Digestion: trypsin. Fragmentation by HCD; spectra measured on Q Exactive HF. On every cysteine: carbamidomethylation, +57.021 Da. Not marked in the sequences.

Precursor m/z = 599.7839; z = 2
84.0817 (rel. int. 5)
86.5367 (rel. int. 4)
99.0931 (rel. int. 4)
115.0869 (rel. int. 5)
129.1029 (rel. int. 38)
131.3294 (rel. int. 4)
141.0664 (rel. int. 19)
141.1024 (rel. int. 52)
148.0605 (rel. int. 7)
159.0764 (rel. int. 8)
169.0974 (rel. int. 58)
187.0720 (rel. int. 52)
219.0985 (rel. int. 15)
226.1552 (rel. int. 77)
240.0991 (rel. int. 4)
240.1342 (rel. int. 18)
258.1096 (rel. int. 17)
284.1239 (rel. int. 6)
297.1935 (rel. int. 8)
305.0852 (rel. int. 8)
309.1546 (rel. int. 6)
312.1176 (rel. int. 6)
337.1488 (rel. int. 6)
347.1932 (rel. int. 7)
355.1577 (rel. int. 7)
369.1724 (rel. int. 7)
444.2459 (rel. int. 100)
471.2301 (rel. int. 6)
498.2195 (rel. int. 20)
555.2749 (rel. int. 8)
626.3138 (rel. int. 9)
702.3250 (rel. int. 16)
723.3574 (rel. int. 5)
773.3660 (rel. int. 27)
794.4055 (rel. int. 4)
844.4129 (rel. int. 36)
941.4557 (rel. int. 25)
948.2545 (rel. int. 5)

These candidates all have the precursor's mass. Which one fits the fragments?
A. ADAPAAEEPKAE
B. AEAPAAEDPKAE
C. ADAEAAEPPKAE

Option: A; peptide: ADAPAAEEPKAE.

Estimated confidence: 0.99
Peak identities: 148.06 (y1) | 219.10 (y2) | 347.19 (y3) | 444.25 (y4) | 702.33 (y6) | 773.37 (y7) | 844.41 (y8) | 941.46 (y9) | 471.23 (y9++) | 187.07 (b2) | 258.11 (b3) | 355.16 (b4) | 555.27 (y5-H2O) | 240.10 (b3-H2O) | 337.15 (b4-H2O) | 159.08 (a2) | 141.10 (internal AP-CO) | 169.10 (internal AP) | 226.16 (internal PK) | 240.13 (internal APA) | 284.12 (internal DAP) | 297.19 (internal PKA) | 498.22 (internal PAAEE) | 84.08 (imm K-NH3)